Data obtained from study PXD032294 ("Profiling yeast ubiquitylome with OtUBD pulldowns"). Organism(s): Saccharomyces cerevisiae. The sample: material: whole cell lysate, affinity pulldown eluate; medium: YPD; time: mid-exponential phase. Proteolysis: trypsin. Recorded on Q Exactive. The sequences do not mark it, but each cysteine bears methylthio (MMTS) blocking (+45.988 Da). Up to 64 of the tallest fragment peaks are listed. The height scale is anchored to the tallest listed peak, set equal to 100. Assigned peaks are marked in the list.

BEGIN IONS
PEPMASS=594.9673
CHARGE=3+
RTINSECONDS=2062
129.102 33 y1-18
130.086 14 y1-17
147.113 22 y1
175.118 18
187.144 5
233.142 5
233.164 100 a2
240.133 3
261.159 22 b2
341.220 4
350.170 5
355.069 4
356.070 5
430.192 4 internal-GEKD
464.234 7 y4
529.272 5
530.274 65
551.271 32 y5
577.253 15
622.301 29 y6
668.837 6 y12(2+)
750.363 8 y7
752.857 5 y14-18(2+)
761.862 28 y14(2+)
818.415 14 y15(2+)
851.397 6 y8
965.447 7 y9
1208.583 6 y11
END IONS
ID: FLGEKDKNTQASSTEK
Confidence: 99%
Mods: none | Formula: C75H123N21O29 | Theoretical neutral mass: 1781.8796 Da | Backbone bonds with an ion: 11 of 15 | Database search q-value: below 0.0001 | Protein match: E3 ubiquitin-protein ligase TOM1 (TOM1, Q03280) | Protein positions: 1588-1603 | Species: Saccharomyces cerevisiae | Measured neutral mass: 1781.880 Da